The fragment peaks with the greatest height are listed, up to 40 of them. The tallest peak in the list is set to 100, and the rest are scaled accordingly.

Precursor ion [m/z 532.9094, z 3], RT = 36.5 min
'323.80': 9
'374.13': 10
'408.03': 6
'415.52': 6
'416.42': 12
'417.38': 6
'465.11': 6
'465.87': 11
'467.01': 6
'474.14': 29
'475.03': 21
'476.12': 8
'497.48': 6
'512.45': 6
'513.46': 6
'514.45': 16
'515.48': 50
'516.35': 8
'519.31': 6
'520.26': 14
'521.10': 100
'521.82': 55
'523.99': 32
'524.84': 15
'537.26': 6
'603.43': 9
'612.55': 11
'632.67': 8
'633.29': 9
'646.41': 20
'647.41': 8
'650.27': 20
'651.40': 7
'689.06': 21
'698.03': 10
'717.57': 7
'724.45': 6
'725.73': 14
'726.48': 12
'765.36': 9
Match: SDGNYLDGENGTQVK - very strong
Mods: none
Chemical formula: C65H101N19O28
Monoisotopic mass: 1595.7063 Da
Mass error: +0.0 ppm
Explained intensity: 40%
Backbone bonds with an ion: 6 of 14
Observed mass: 1595.706 Da
Annotated peaks:
'323.80': 9 y6++
'374.13': 10 b4 or y3
'408.03': 6 ?
'415.52': 6 ?
'416.42': 12 ?
'417.38': 6 ?
'465.11': 6 ?
'465.87': 11 ?
'467.01': 6 ?
'474.14': 29 y9++
'475.03': 21 ?
'476.12': 8 ?
'497.48': 6 ?
'512.45': 6 ?
'513.46': 6 ?
'514.45': 16 ?
'515.48': 50 ?
'516.35': 8 ?
'519.31': 6 b5-H2O
'520.26': 14 b5-NH3
'521.10': 100 ?
'521.82': 55 y10-H2O++
'523.99': 32 ?
'524.84': 15 ?
'537.26': 6 b5
'603.43': 9 b12-H2O++ or y11-H2O++
'612.55': 11 y11++ or b12++
'632.67': 8 ?
'633.29': 9 b6-NH3
'646.41': 20 y6
'647.41': 8 y6 M+1
'650.27': 20 b6
'651.40': 7 b6 M+1
'689.06': 21 ?
'698.03': 10 y13++
'717.57': 7 ?
'724.45': 6 ?
'725.73': 14 b14++
'726.48': 12 ?
'765.36': 9 b7

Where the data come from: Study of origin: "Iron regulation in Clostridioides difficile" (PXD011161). Organism of origin: Clostridioides difficile 050-P50-2011. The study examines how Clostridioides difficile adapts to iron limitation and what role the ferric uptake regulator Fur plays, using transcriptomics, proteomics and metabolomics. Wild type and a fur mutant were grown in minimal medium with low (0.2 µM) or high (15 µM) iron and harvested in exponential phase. Experimental condition: material: cells (cytoplasmic proteome); genotype: wild type; treatment: low iron; dose: 0.2 µM iron; time: exponential growth phase; medium: Clostridium difficile minimal medium (CDMM). Proteolysis was carried out with trypsin. These are CID spectra acquired on LTQ Orbitrap Elite. MS2 resolution: low (0.5 m/z tolerance).